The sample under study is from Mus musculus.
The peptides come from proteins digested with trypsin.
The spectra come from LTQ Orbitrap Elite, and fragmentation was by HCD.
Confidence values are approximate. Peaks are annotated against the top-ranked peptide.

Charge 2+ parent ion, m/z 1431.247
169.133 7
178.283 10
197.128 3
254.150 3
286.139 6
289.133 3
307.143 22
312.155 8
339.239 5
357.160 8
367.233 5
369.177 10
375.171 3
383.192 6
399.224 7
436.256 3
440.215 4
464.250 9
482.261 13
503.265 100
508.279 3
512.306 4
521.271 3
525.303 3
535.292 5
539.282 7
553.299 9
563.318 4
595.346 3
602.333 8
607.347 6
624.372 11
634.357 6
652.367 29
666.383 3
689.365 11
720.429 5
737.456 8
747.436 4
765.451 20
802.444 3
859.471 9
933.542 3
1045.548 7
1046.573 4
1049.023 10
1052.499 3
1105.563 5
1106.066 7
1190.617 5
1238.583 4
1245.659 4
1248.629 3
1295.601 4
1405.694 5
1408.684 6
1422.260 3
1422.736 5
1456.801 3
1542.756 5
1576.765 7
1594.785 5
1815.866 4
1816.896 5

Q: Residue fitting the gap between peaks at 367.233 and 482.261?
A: Here the gap is 115.028, a match for aspartate (D) with its residue mass of 115.027.

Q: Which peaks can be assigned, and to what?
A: y2 (307.143), y4 (503.265), y5 (602.333), y6 (689.365), y7 (802.444), y8 (859.471), y9 (1045.548), y11 (1245.659), y12 (1405.694), y13 (1542.756), y15 (1815.866), y18²⁺ (1049.023), y19²⁺ (1105.563), y21²⁺ (1190.617), b4 (367.233), b5 (482.261), b6 (553.299), b7 (652.367), b8 (765.451), b10 (933.542), b14 (1456.801), y2-H2O (289.133), b5-H2O (464.250), b6-H2O (535.292), b7-H2O (634.357), b8-H2O (747.436), a4 (339.239), a6 (525.303), a7 (624.372), a8 (737.456), precursor-NH3²⁺ (1422.736), internal PV-CO (169.133), internal PV (197.128), internal GPV (254.150), internal VDA (286.139), internal PVD (312.155), internal PVC[Carbamidomethyl] (357.160), internal GPVD (369.177), internal PVDA (383.192), internal DAVL (399.224), internal PVDAVL (595.346), y19²⁺ 13C (1106.066)

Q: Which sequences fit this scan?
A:
#1 LGPVDAVLPALC[Carbamidomethyl]LHC[Carbamidomethyl]SLWGLSVPVC[Carbamidomethyl]K - high, 99%